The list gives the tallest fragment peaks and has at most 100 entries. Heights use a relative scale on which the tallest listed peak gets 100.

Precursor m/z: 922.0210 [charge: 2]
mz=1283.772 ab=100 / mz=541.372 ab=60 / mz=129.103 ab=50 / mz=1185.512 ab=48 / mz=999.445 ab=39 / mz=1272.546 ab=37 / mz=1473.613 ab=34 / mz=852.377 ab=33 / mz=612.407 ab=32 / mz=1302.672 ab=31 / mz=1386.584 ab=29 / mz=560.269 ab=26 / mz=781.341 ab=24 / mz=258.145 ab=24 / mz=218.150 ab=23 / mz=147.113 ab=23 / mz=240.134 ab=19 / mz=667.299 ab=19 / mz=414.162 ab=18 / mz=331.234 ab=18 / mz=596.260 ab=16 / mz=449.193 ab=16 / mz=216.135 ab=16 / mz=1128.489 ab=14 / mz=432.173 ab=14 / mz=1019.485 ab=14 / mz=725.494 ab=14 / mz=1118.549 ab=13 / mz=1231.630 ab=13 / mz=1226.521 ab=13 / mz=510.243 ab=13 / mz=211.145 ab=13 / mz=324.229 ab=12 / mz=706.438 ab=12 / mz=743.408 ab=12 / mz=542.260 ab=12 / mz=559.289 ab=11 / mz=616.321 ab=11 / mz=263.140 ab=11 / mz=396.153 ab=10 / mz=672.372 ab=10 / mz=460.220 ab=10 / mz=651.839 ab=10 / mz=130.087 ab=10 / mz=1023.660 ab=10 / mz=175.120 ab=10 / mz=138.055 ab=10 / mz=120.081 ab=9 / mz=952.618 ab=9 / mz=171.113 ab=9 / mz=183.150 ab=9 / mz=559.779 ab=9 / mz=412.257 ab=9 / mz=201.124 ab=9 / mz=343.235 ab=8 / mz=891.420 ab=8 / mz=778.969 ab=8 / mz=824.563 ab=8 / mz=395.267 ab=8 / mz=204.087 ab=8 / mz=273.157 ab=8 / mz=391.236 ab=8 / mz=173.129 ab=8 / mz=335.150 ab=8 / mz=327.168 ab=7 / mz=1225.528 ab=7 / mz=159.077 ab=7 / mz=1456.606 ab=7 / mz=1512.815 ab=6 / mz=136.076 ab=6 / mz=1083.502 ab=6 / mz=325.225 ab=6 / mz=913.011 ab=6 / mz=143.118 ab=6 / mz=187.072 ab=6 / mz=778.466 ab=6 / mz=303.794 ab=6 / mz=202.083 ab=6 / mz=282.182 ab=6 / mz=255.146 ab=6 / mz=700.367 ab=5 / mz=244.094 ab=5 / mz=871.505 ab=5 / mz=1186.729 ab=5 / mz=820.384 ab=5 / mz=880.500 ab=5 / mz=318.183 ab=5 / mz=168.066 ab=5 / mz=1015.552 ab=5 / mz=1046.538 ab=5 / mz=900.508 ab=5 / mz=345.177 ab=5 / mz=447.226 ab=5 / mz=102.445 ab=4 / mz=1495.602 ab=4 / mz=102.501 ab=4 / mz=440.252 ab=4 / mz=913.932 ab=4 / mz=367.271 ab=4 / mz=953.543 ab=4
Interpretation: TGEGSKPYAQVIAPLIAK, 0.99
Mods: none; Formula: C84H139N21O25; Error: +1.3 ppm; Backbone bonds with an ion: 16 of 17; From protein: Uncharacterized protein LOC116307834 (LOC116307834, A0A6P8J886); Neutral mass: 1842.027 Da
Matched peaks: 129.103 y1-H2O, 130.087 y1-NH3, 136.076 imm. Y, 147.113 y1, 159.077 b2, 183.150 internal PL-CO, 187.072 internal GE, 201.124 y2-NH3, 211.145 internal PL, 216.135 internal SK, 218.150 y2, 244.094 internal GEG, 255.146 internal GSK-H2O, 273.157 internal GSK, 282.182 internal IAP, 324.229 internal PLI, 331.234 y3, 395.267 internal IAPL, 412.257 internal AQVI, 414.162 b5-H2O, 432.173 b5, 460.220 internal PYAQ, 510.243 b10++, 541.372 y5, 542.260 b6-H2O, 559.289 internal PYAQV, 559.779 b11++, 560.269 b6, 612.407 y6, 616.321 b12++, 651.839 b13++, 672.372 internal PYAQVI, 700.367 b14++, 706.438 y13++, 725.494 y7, 778.466 y15++, 778.969 y15++ 13C, 820.384 b8, 824.563 y8, 871.505 y17++, 891.420 b9, 913.011 p-H2O++, 952.618 y9, 1019.485 b10, 1023.660 y10, 1118.549 b11, 1186.729 y11, 1231.630 b12, 1283.772 y12, 1302.672 b13, 1512.815 b15

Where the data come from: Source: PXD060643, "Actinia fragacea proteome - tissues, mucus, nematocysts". Species sampled: Actinia fragacea. enzyme=trypsin. Fragment spectra were generated by HCD and measured on Q Exactive HF.